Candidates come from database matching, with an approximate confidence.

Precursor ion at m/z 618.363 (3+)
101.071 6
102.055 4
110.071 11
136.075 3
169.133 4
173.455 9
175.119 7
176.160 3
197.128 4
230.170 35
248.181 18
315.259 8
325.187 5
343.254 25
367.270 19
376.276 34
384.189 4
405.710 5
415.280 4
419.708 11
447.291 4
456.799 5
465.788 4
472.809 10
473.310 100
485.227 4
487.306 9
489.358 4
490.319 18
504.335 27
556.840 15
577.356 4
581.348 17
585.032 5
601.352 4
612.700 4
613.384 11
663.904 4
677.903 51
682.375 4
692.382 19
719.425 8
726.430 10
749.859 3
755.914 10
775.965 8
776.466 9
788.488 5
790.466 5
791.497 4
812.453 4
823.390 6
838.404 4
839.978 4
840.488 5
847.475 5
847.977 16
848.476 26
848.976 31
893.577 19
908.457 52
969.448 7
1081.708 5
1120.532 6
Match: [TMT6plex]-IFSN[Deamidated]TDPDK[TMT6plex]K[TMT6plex] - high, 98%
Modifications: a TMT 6/10/11-plex tag on the N-terminus, deamidation on N4, a TMT 6/10/11-plex tag on K9 and a TMT 6/10/11-plex tag on K10; Formula: C75[13C]12H140N15[15N]3O25; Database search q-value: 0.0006; Taxon: Homo sapiens; Precursor neutral mass: 1852.067 Da; Order not shown by the fragments: T5-D6, P7-D8
Assigned peaks:
101.071 6 ?
102.055 4 ?
110.071 11 ?
136.075 3 ?
169.133 4 ?
173.455 9 ?
175.119 7 ?
176.160 3 ?
197.128 4 ?
230.170 35 cleaved tag
248.181 18 ?
315.259 8 a1
325.187 5 ?
343.254 25 b1
367.270 19 y2++
376.276 34 y1
384.189 4 ?
405.710 5 ?
415.280 4 ?
419.708 11 ?
447.291 4 ?
456.799 5 ?
465.788 4 ?
472.809 10 ?
473.310 100 y4++
485.227 4 ?
487.306 9 ?
489.358 4 ?
490.319 18 b2
504.335 27 ?
556.840 15 ?
577.356 4 b3
581.348 17 y6++
585.032 5 ?
601.352 4 ?
612.700 4 ?
613.384 11 ?
663.904 4 ?
677.903 51 ?
682.375 4 y8++
692.382 19 b4
719.425 8 ?
726.430 10 ?
749.859 3 ?
755.914 10 y9++
775.965 8 ?
776.466 9 ?
788.488 5 ?
790.466 5 ?
791.497 4 ?
812.453 4 ?
823.390 6 ?
838.404 4 ?
839.978 4 ?
840.488 5 ?
847.475 5 ?
847.977 16 ?
848.476 26 ?
848.976 31 ?
893.577 19 ?
908.457 52 b6
969.448 7 ?
1081.708 5 ?
1120.532 6 b8

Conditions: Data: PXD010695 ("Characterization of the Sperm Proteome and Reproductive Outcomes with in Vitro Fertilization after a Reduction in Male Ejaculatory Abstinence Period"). The analysed material came from Homo sapiens. Sample conditions: material: sperm from semen; clinical group: normal. The peptides result from digestion with trypsin. Measured on Orbitrap Fusion (HCD).